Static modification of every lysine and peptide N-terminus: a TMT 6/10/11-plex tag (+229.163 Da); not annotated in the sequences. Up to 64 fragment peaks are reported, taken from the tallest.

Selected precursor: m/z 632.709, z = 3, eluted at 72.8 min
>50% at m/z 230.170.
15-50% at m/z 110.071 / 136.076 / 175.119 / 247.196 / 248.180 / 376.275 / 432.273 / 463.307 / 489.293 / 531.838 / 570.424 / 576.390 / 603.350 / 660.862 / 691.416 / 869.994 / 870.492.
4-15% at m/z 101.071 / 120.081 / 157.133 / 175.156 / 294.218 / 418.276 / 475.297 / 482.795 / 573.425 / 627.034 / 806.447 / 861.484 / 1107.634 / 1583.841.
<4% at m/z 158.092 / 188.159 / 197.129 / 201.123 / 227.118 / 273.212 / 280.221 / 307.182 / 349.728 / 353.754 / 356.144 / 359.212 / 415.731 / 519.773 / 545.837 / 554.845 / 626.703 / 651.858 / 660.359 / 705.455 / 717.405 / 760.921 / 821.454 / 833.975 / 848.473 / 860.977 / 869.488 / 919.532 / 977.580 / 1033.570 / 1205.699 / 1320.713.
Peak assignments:
- 120.081: imm F
- 230.170: intact tag
- 294.218: b1(2+)
- 376.275: y1
- 432.273: b3(2+)
- 463.307: y2
- 489.293: b4(2+)
- 545.837: b5(2+)
- 576.390: y3
- 603.350: b6(2+)
- 626.703: parent-H2O(3+)
- 627.034: parent-NH3(3+)
- 651.858: b7-H2O(2+)
- 660.862: b7(2+)
- 691.416: y4
- 717.405: b8(2+)
- 760.921: b9(2+)
- 806.447: y5
- 919.532: y6
- 977.580: b4
- 1033.570: y7
- 1205.699: b6
- 1320.713: b7
Assignment: KFENLN(deam)DLSK
Chance of being right: 99%
Not ruled out: -
Modifications: deamidation on N6; Formula: C77[13C]12H145N16[15N]3O25; Monoisotopic mass: 1895.0973 Da; Intensity explained: 50%; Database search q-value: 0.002; From protein: J domain-containing protein (PF3D7_1142100, Q8IHU4); Protein positions: 773-782

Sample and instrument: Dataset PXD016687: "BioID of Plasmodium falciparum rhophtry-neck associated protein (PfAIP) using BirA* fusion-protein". The sample originates from Plasmodium falciparum. Sample details: material: schizont-infected erythrocytes; genotype: PfAIP-2xFKBP-GFP with mCherry-FRB-BirA* ligase; extract: streptavidin enrichment of biotinylated proteins; method: TMT labelling, nanoLC-MS/MS Q Exactive Plus, positive DDA; mixed samples: rapalog-treated and untreated. Proteins were proteolysed with trypsin.